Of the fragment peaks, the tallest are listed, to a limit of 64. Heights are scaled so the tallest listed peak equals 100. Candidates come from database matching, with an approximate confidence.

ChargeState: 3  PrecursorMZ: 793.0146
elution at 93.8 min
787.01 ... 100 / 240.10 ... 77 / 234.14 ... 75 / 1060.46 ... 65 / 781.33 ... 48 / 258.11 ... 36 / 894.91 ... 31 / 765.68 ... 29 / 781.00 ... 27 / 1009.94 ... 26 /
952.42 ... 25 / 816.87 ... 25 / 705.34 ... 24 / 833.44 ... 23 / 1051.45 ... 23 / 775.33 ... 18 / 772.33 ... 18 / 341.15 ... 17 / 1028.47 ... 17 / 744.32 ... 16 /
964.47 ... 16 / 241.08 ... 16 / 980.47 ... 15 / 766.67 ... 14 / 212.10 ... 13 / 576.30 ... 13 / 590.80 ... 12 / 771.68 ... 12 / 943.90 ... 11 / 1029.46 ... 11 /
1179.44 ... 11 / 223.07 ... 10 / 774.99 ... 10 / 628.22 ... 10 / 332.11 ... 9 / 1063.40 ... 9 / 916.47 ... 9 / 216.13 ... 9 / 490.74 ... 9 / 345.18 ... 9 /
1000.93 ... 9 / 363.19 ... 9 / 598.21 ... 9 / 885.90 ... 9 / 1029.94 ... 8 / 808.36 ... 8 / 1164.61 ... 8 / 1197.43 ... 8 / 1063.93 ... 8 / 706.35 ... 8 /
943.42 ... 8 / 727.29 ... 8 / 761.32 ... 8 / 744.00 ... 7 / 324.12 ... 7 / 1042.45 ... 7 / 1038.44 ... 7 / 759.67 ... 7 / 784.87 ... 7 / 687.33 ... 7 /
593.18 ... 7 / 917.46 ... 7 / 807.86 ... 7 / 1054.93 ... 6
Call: EQTDDGVSVEDTVM[Oxidation]KENVESK and a sodium ion in place of a proton (+21.982 Da), position not fixed by the fragments - 0.90
What each peak is: 234.14 is y2; 363.19 is y3; 576.30 is y5; 705.34 is y6; 833.44 is y7; 980.47 is y8; 490.74 is y8(2+); 590.80 is y10(2+); 816.87 is y14(2+); 894.91 is y16(2+); 952.42 is y17(2+); 1009.94 is y18(2+); 1060.46 is y19(2+); 258.11 is b2; 1197.43 is b11; 216.13 is y2-H2O; 345.18 is y3-H2O; 687.33 is y6-H2O; 916.47 is y8-CH4SO; 784.87 is y14-CH4SO(2+); 807.86 is y14-H2O(2+); 808.36 is y14-NH3(2+); 885.90 is y16-H2O(2+); 943.42 is y17-H2O(2+); 943.90 is y17-NH3(2+); 1000.93 is y18-H2O(2+); 1028.47 is y19-CH4SO(2+); 1051.45 is y19-H2O(2+); 240.10 is b2-H2O; 241.08 is b2-NH3; 341.15 is b3-H2O; 628.22 is b6-H2O; 727.29 is b7-H2O; 1179.44 is b11-H2O; 1063.93 is b19-NH3(2+); 771.68 is precursor-CH4SO(3+); 787.01 is precursor-H2O(3+); 332.11 is internal TDD

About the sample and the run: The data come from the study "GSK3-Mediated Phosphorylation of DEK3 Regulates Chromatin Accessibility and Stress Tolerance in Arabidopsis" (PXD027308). The sample analysed here came from Arabidopsis thaliana. Experimental condition: material: seedling nuclei; time: 10 days old; genotype: DEK3-GFP wild type; treatment: GFP immunoprecipitation; extract: anti-GFP pull-down of cross-linked nuclear extract. The proteins had been digested by trypsin. How were the spectra acquired? On Q Exactive, using HCD.